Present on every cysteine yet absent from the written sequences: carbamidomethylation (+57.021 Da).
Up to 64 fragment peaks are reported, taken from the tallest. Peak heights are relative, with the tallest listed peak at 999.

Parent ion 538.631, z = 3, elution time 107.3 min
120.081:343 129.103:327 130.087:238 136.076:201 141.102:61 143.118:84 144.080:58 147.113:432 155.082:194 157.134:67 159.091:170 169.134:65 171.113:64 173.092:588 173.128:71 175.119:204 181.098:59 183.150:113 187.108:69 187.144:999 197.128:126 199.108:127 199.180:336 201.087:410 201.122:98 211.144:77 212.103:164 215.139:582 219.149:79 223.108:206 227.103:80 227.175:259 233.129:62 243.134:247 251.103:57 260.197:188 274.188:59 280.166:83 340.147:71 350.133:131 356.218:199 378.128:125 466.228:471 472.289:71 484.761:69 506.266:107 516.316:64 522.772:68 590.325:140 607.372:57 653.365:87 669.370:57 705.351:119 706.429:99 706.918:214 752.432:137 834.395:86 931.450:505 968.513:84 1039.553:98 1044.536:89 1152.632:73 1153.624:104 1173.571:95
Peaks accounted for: 147.11 -> y1; 590.33 -> y5; 705.35 -> y6; 834.40 -> y7; 931.45 -> y8; 466.23 -> y8++; 1044.54 -> y9; 522.77 -> y9++; 1173.57 -> y10; 215.14 -> b2; 129.10 -> y1-H2O; 130.09 -> y1-NH3; 197.13 -> b2-H2O; 187.14 -> a2; 356.22 -> int LIE
Top hit: TLLIELPEDSAREK
ID confidence: very strong, 99%
Mods: none; Calculated mass: 1612.8672 Da; Bonds covered: 8 of 13; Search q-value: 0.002; Organism: Caenorhabditis elegans; Residues whose order the peaks leave open: T1-L2, S10-E13

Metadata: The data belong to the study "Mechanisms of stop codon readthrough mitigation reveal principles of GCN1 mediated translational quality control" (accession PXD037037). Organisms in this study: Caenorhabditis elegans and Homo sapiens. The enzyme used for digestion was trypsin. The spectra come from Q Exactive HF, and fragmentation was by HCD.